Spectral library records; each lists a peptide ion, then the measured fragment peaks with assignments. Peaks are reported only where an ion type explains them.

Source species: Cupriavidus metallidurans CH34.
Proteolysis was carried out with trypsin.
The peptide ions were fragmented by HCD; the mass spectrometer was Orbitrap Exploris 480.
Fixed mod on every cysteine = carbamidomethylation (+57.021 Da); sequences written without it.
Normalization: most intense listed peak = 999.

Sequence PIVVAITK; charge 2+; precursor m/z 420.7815
101.107	14 imm. K
129.102	163 y1-H2O
130.086	105 y1-NH3
143.117	10 int(VA-CO)
147.113	150 y1
157.134	33 int(AI-CO)
171.113	29 int(VA)
171.148	50 int(VV-CO)
183.149	999 a2
185.129	30 int(AI)
185.165	29 int(IV-CO)
199.144	108 int(VV)
211.144	346 b2
213.159	56 int(IV)
215.139	28 int(IT)
230.150	65 y2-H2O
248.160	346 y2
268.166	19 int(AIT-H2O)
270.181	299 int(VVA)
284.197	43 int(VAI)
286.176	34 int(AIT)
310.212	124 b3
312.228	51 int(IVV)
343.234	18 y3-H2O
361.244	106 y3
383.265	140 int(IVVA)
409.282	57 b4
432.281	149 y4
452.323	27 a5
480.317	85 b5
531.350	138 y5
630.417	377 y6
743.501	150 y7
Assignment confidence: 0.99

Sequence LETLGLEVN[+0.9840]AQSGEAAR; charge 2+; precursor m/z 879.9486
171.113	185 int(LG)
175.119	401 y1
215.139	397 a2
243.134	704 b2
272.160	249 int(TLG)
300.156	142 int(GLE)
317.195	169 y3
326.170	412 b3-H2O
344.183	431 b3
496.277	204 b5-H2O
590.292	216 y6
718.349	203 y7
789.384	629 y8
904.413	951 y9
1003.480	715 y10
1132.523	999 y11
1245.599	254 y12
1302.621	912 y13
1415.717	167 y14
Assignment confidence: 0.99